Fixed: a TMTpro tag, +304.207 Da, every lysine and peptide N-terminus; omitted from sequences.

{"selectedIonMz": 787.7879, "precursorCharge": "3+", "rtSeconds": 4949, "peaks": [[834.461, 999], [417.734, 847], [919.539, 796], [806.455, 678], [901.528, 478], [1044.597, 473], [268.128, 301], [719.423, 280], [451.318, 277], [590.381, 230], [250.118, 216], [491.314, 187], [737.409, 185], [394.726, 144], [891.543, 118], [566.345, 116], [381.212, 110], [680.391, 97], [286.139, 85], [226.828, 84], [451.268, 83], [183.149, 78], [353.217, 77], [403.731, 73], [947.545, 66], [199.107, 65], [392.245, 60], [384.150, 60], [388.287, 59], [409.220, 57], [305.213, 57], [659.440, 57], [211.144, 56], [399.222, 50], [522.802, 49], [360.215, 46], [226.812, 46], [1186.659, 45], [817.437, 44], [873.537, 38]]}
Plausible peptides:
#1 SVVESIPTSLPLPGNDK, confident
Modified residues: only the fixed ones
Calculated mass: 2360.3448 Da
Explained intensity: 87%
Bonds covered: 13 of 16
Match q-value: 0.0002
Neutral mass: 2360.342 Da
Order not shown by the fragments: P7-L10
Ion assignments:
int. IP-CO	183.149
int. PT	199.107
int. IP	211.144
int. PTS-H2O	268.128
int. PTS	286.139
whole tag	305.213
int. PGND	384.150
b1	392.245
int. SIPT	399.222
y5-NH3^2	409.220
y5^2	417.734
y1	451.318
b2	491.314
y7^2	522.802
y2	566.345
b3	590.381
y3	680.391
b4	719.423
y4	737.409
b5	806.455
y5-NH3	817.437
y5	834.461
a6	891.543
b6-H2O	901.528
b6	919.539
y6	947.545
y7	1044.597
b9-H2O	1186.659

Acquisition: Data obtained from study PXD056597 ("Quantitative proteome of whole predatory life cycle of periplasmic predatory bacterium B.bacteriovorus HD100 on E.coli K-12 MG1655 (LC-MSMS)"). Sample organism: Bdellovibrio bacteriovorus HD100. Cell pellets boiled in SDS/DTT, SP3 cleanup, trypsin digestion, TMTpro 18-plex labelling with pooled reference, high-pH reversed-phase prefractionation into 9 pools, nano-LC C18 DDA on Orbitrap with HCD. The sample: strain: HD100 and K-12 MG1655; material: cell pellet; genotype: wild type; medium: Ca/HEPES buffer. Digested with trypsin. The mass spectrometer used for acquisition was Orbitrap Fusion Lumos.